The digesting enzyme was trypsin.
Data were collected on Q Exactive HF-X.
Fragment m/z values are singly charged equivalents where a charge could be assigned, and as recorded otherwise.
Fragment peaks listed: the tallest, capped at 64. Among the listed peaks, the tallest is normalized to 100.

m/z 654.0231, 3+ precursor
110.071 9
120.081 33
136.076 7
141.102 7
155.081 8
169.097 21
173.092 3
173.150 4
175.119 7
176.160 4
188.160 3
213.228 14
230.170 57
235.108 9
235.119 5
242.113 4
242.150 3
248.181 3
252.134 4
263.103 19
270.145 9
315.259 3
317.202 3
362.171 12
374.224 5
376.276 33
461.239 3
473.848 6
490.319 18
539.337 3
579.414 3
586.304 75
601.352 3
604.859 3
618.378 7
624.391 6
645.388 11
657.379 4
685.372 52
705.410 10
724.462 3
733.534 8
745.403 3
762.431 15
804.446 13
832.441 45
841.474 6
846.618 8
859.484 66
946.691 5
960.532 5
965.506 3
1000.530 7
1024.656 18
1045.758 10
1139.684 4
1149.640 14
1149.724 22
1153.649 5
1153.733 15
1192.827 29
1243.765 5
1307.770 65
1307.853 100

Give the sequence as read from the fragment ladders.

Precursor record: m/z 654.0231 | charge 3+ | neutral mass 1959.047 Da.

y ladder (C-terminus first), start = water + proton (19.018):
y1 376.276: +357.258 = K(+229.16)
y2 490.319: +114.043 = N
y3 618.378: +128.059 = Q
y4 705.410: +87.032 = S
y5 762.431: +57.021 = G
y6 859.484: +97.053 = P
y7 960.532: +101.048 = T
Last y -> MH+ (whole peptide): 999.52 = unidentified residues

The b series goes from the N-terminus, and its starting value is a proton (1.007):
b1 317.202: +316.195 = S with the terminal +229.16
b2 374.224: +57.022 = G
b4 586.304: +212.080 = a gap that may be D + P (this step gives no order)
b5 685.372: +99.068 = V
b6 832.441: +147.069 = F
b8 1000.530: +168.089 = a gap that may be A + P (this step gives no order)

Together the steps give [TMT6plex]-SG<gap 212.080>VF<gap 168.089>TPGSQNK[TMT6plex], with each open stretch written as its mass.

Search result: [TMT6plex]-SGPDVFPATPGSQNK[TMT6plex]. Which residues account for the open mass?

212.080: PD, 212.080 by calculation
168.089: PA, 168.090 by calculation
The peptide's calculated mass is 1959.047 Da.

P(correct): 99%
Ions assigned: 120.081 = F immonium | 141.102 = int. PA-CO | 155.081 = int. GP | 169.097 = int. PA | 173.092 = int. AT | 230.170 = tag ion | 242.113 = int. PGS | 252.134 = int. PAT-H2O | 270.145 = int. PAT | 317.202 = b1+ | 362.171 = int. DVF | 374.224 = b2+ | 376.276 = y1+ | 490.319 = y2+ | 586.304 = b4+ | 601.352 = y3-NH3+ | 618.378 = y3+ | 657.379 = a5+ | 685.372 = b5+ | 705.410 = y4+ | 745.403 = y12++ | 762.431 = y5+ | 804.446 = a6+ | 832.441 = b6+ | 841.474 = y6-H2O+ | 859.484 = y6+ | 960.532 = y7+ | 1000.530 = b8+